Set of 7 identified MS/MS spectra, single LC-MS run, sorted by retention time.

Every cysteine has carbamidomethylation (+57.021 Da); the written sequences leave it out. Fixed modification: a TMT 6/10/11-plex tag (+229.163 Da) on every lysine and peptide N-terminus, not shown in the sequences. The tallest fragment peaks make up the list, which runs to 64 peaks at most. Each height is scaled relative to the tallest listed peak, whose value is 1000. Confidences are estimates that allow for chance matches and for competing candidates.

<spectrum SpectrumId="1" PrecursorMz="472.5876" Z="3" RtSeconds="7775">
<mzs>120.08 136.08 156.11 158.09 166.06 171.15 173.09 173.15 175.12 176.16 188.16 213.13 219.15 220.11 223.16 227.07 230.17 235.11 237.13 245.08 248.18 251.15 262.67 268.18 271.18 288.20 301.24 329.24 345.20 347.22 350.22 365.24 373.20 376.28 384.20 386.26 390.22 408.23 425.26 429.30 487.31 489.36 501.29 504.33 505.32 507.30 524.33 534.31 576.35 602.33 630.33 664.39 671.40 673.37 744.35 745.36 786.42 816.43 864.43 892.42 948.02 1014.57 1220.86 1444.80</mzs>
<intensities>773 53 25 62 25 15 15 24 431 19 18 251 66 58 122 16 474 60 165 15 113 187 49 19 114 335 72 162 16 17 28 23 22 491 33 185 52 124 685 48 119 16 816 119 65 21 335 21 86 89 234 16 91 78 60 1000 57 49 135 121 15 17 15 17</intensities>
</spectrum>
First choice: VGDEDFVHLR [99%]
Chemical formula: C60[13C]4H99N16[15N]O19 | Cleavages seen: 9 of 9 | Protein's organism: Homo sapiens | Specificity: one end was not made by the enzyme
Explained peaks:
175.12 y1
288.20 y2
425.26 y3
213.13 y3^2
524.33 y4
262.67 y4^2
671.40 y5
786.42 y6
329.24 b1
386.26 b2
501.29 b3
630.33 b4
745.36 b5
892.42 b6
158.09 y1-NH3
271.18 y2-NH3
408.23 y3-NH3
507.30 y4-NH3
301.24 a1
602.33 a4
864.43 a6
223.16 int. HL-CO
227.07 int. DE-H2O
237.13 int. VH
245.08 int. DE
251.15 int. HL
350.22 int. VHL
384.20 int. FVH
120.08 immonium F
230.17 intact tag

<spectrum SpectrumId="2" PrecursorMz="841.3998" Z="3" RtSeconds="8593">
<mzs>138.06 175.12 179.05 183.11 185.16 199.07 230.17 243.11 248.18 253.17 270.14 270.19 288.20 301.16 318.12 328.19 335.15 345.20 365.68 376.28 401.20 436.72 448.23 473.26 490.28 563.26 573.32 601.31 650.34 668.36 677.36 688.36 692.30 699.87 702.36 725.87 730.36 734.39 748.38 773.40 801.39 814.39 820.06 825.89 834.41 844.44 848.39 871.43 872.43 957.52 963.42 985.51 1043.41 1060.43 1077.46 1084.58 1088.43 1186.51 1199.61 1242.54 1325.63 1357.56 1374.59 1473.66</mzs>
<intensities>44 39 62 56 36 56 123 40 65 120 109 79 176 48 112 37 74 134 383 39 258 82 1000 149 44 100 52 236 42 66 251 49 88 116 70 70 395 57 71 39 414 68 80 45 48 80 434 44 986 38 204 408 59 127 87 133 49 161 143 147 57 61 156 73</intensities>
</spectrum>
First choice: DQQEAALVDM(ox)VNDGVEDLRC [90%]
Chemical formula: C99[13C]4H169N28[15N]O40S2 | Cleavages seen: 17 of 19 | Protein's organism: Homo sapiens | Specificity: one end was not made by the enzyme
Explained peaks:
179.05 y1
335.15 y2
448.23 y3
563.26 y4
692.30 y5
848.39 y7
963.42 y8
1077.46 y9
345.20 b1
473.26 b2
601.31 b3
730.36 b4
801.39 b5
872.43 b6
985.51 b7
1084.58 b8
1199.61 b9
318.12 y2-NH3
1060.43 y9-NH3
1374.59 y12-CH4SO
1473.66 y13-CH4SO
573.32 a3
702.36 a4
773.40 a5
844.44 a6
957.52 a7
820.06 p-CH4SO^3
270.19 int. LR
328.19 int. LVD
230.17 intact tag

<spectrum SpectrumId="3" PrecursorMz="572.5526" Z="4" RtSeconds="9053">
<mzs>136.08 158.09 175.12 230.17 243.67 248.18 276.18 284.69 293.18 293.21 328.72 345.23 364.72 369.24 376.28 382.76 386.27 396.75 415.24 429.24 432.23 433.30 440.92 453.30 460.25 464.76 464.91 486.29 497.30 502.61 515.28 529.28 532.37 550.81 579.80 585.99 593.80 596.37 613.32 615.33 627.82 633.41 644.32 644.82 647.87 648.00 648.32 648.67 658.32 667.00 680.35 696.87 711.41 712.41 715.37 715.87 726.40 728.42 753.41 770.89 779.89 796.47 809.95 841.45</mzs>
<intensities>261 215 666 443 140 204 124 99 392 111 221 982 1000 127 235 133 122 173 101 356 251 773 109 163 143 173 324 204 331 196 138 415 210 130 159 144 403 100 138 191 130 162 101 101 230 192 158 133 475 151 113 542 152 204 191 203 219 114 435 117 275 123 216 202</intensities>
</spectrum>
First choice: RQVDEAEEEIERLDGLR via the M+1 peak [99%]
Chemical formula: C92[13C]4H161N28[15N]O35 | Cleavages seen: 11 of 16 | Protein's organism: Homo sapiens
Explained peaks:
175.12 y1
345.23 y3
460.25 y4
486.29 y8^2
550.81 y9^2
615.33 y10^2
715.37 y12^2
779.89 y13^2
386.27 b1
728.42 b4
364.72 b4^2
429.24 b5^2
464.76 b6^2
529.28 b7^2
593.80 b8^2
658.32 b9^2
648.00 b14^3
667.00 b15^3
158.09 y1-NH3
712.41 y6-NH3
841.45 y7-NH3
497.30 b2-NH3
596.37 b3-NH3
230.17 intact tag
715.87 y12^2 M+1

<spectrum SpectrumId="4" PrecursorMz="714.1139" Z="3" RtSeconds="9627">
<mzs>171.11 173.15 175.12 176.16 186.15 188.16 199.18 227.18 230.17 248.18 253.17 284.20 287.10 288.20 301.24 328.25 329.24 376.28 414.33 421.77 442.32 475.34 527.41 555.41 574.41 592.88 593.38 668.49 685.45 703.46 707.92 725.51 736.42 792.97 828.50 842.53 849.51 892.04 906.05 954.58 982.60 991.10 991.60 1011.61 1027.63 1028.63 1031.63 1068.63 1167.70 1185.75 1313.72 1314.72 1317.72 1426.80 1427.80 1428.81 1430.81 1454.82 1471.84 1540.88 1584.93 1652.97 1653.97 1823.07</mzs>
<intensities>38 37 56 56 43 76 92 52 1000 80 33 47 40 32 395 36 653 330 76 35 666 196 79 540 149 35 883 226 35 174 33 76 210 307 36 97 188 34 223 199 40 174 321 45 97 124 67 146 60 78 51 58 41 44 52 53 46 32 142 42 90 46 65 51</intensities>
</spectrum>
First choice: VLIIGGGDGGVLREVVK via the M+1 peak [99%]
Chemical formula: C91[13C]8H173N23[15N]2O26 | Cleavages seen: 13 of 16 | Protein's organism: Homo sapiens
Explained peaks:
376.28 y1
475.34 y2
574.41 y3
703.46 y4
1185.75 y9
593.38 y9^2
707.92 y12^2
1471.84 y13
736.42 y13^2
1584.93 y14
792.97 y14^2
849.51 y15^2
906.05 y16^2
329.24 b1
442.32 b2
555.41 b3
668.49 b4
725.51 b5
954.58 b8
1011.61 b9
1068.63 b10
1167.70 b11
685.45 y4-H2O
842.53 y5-NH3
421.77 y5-NH3^2
1454.82 y13-NH3
301.24 a1
414.33 a2
527.41 a3
171.11 int. IG
199.18 int. LI-CO
227.18 int. LI
284.20 int. IIG
287.10 int. GGGD
230.17 intact tag

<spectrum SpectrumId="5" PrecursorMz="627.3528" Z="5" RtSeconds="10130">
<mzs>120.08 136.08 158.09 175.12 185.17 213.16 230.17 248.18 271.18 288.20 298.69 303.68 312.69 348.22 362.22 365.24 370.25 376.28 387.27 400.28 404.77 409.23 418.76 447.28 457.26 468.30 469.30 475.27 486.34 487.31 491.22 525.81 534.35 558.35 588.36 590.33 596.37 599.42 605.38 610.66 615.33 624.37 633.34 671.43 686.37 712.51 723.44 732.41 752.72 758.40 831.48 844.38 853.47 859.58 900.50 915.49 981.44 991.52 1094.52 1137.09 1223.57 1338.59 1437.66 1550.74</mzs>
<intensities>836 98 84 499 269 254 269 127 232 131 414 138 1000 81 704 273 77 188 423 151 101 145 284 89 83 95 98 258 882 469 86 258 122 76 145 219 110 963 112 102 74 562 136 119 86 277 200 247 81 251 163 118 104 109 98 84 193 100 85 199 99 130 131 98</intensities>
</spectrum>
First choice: GISHVIVDEIHERDINTDFLLVVLR via the M+1 peak [98%]
Chemical formula: C138[13C]4H232N37[15N]O41 | Cleavages seen: 17 of 24 | Protein's organism: Homo sapiens
Explained peaks:
175.12 y1
288.20 y2
387.27 y3
486.34 y4
599.42 y5
712.51 y6
859.58 y7
400.28 b2
487.31 b3
624.37 b4
312.69 b4^2
723.44 b5
362.22 b5^2
418.76 b6^2
468.30 b7^2
525.81 b8^2
590.33 b9^2
915.49 b14^2
610.66 b14^3
686.37 b16^3
1137.09 b18^2
758.40 b18^3
158.09 y1-NH3
271.18 y2-NH3
370.25 y3-NH3
469.30 b3-H2O
303.68 b4-H2O^2
596.37 a4
185.17 int. VI-CO
213.16 int. VI
120.08 immonium F
230.17 intact tag

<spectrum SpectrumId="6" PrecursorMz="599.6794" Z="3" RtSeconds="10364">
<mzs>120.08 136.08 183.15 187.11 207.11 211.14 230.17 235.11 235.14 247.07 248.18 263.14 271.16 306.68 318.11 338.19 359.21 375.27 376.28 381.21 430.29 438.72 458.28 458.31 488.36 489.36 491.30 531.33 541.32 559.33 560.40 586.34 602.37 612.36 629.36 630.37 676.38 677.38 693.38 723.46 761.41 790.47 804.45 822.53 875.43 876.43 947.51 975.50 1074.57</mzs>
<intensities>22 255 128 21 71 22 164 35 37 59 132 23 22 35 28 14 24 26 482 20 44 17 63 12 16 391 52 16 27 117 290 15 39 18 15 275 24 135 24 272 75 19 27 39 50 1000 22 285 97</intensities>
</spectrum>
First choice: T(fo)VTAMDVVYALK [85%]
Chemical formula: C76[13C]8H139N15[15N]2O23S | Cleavages seen: 11 of 11 | Protein's organism: Homo sapiens
Explained peaks:
376.28 y1
489.36 y2
560.40 y3
723.46 y4
822.53 y5
359.21 b1
458.28 b2
559.33 b3
630.37 b4
761.41 b5
876.43 b6
975.50 b7
1074.57 b8
541.32 b3-H2O
612.36 b4-H2O
430.29 a2
531.33 a3
602.37 a4
947.51 a7
207.11 int. YA-CO
235.11 int. YA
235.14 int. VY-CO
247.07 int. MD
263.14 int. VY
318.11 int. AMD
136.08 immonium Y
230.17 intact tag

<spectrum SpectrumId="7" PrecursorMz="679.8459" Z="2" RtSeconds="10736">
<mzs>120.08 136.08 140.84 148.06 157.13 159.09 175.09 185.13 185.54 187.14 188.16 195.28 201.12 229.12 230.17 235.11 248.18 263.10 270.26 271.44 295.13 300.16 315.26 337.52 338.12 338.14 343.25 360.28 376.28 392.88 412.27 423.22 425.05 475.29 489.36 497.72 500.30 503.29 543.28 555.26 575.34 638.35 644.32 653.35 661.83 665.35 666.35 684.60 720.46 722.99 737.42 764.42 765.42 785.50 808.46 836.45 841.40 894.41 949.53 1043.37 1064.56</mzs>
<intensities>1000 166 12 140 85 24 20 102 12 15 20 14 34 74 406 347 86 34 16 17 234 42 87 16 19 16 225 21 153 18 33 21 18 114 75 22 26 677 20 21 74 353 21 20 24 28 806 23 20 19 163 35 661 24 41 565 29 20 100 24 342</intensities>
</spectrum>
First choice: LCYVALDFE [99%]
Chemical formula: C60[13C]4H96N11[15N]O18S | Cleavages seen: 8 of 8 | Specificity: one end was not made by the enzyme
Explained peaks:
148.06 y1
295.13 y2
343.25 b1
503.29 b2
666.35 b3
765.42 b4
836.45 b5
949.53 b6
1064.56 b7
315.26 a1
475.29 a2
638.35 a3
737.42 a4
808.46 a5
157.13 int. AL-CO
185.13 int. AL
201.12 int. LD-CO
229.12 int. LD
235.11 int. DF-CO
263.10 int. DF
300.16 int. ALD
120.08 immonium F
136.08 immonium Y
230.17 intact tag

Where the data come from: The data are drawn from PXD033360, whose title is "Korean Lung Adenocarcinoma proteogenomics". Sample source (organism): Homo sapiens. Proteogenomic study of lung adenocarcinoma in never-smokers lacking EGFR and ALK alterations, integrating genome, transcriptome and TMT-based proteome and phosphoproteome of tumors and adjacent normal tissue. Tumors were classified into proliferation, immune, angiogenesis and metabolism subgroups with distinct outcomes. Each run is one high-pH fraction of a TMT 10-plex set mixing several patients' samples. Recorded for this sample: material: lung tissue; clinical group: never-smoker lung adenocarcinoma without EGFR or ALK alteration; extract: tryptic peptides, high-pH reversed-phase fraction, global proteome; fraction: 22. The digestion used trypsin. How were the spectra acquired? On Q Exactive, using HCD.